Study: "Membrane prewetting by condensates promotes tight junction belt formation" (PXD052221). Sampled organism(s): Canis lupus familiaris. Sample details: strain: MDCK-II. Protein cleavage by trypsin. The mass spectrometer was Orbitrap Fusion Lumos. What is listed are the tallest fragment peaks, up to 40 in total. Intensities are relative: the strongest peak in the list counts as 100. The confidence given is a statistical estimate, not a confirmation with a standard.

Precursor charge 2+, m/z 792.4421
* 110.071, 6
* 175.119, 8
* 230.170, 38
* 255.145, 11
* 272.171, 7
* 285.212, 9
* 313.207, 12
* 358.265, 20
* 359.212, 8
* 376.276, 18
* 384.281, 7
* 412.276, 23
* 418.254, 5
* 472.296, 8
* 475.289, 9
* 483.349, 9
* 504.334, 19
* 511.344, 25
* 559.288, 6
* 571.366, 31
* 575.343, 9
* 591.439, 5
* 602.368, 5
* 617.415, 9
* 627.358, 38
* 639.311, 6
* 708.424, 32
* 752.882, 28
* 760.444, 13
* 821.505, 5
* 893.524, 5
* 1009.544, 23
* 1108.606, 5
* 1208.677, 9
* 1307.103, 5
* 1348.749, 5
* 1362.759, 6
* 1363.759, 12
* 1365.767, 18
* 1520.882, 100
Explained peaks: y1 (175.119) | y2 (272.171) | y6 (627.358) | y10 (1009.544) | y11 (1108.606) | b3 (575.343) | y2-NH3 (255.145) | b2-CH4SO (412.276) | b3-CH4SO (511.344) | b7-CH4SO (893.524) | p-CH4SO++ (760.444) | intact tag (230.170)
Interpretation: [TMT6plex]-M[Oxidation]VVPGLDGAQVPR
How sure: 90%
Other possibilities: -
Formula: C66[13C]4H119N18[15N]O20S
Mass error: -0.5 ppm
Cleavages seen: 5 of 12
Measured neutral mass: 1582.870 Da
Residues whose order the peaks leave open: M1-V2, P4-D7, G8-V11